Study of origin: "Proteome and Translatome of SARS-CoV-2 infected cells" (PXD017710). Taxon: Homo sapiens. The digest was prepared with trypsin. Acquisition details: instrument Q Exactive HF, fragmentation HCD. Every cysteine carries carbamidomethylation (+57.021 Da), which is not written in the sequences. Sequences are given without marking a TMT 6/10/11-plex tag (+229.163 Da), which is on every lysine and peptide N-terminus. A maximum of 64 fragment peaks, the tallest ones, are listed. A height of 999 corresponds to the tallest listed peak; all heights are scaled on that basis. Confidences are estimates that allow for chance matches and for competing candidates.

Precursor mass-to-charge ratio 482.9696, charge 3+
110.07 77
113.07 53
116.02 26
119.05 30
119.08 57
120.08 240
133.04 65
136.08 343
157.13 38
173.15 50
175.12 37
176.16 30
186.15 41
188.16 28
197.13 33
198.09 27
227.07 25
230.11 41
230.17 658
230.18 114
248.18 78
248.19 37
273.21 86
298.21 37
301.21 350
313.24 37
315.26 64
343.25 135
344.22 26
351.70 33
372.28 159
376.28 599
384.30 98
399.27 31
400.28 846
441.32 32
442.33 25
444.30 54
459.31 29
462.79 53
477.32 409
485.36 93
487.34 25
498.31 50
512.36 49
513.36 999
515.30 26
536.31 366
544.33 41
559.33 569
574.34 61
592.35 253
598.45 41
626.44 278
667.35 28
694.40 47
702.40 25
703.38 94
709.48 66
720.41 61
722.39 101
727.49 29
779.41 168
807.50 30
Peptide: AVLLTQDTK
Match probability: 99%
Could also be: -
Share of listed intensity explained: 60%; Protein: tRNA (guanine(6)-N(2))-methyltransferase THUMP3 (THUMPD3, Q9BV44); Species: Homo sapiens; Observed mass: 1445.887 Da
Peak labels:
mz,ion
230.11,int. TQ
230.17,cleaved tag
273.21,a1
301.21,b1
351.70,y4-H2O++
372.28,a2
376.28,y1
400.28,b2
459.31,y2-H2O
477.32,y2
485.36,a3
513.36,b3
574.34,y3-H2O
592.35,y3
598.45,a4
626.44,b4
702.40,y4-H2O
703.38,y4-NH3
709.48,b5-H2O
720.41,y4
727.49,b5